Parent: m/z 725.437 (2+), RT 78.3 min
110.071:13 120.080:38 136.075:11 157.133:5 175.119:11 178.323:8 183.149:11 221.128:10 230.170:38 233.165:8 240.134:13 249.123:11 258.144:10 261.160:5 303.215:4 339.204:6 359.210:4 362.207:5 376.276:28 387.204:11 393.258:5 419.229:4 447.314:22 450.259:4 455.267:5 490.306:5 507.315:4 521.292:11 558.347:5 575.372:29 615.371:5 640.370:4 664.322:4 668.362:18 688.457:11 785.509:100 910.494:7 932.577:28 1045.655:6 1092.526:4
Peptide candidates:
#1 GVTFLFPIQAK(+229.16): 99%
PTMs: a TMT 6/10/11-plex tag on K11
Formula: C68[13C]4H113N14[15N]O16
Calculated monoisotopic mass: 1448.8594 Da
Explained intensity: 73%
Taxon: Homo sapiens
Neutral mass: 1448.859 Da
Residues whose order the peaks leave open: G1-T3
Fragment ions: immonium F (120.080); internal TF-CO (221.128); cleaved tag (230.170); internal FL-CO (233.165); b3-H2O (240.134); internal TF (249.123); b3 (258.144); internal FL (261.160); internal PIQ (339.204); internal TFL (362.207); y1 (376.276); b4-H2O (387.204); y5(2+) (393.258); y2 (447.314); y3-NH3 (558.347); y3 (575.372); y4 (688.457); y5 (785.509); y6 (932.577); y7 (1045.655)

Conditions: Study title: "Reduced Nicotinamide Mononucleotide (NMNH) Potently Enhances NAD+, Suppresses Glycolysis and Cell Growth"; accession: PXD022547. organism=Homo sapiens. Sample details: material: cultured cells. Digest: trypsin. Recorded with HCD fragmentation (instrument: Orbitrap Fusion Lumos).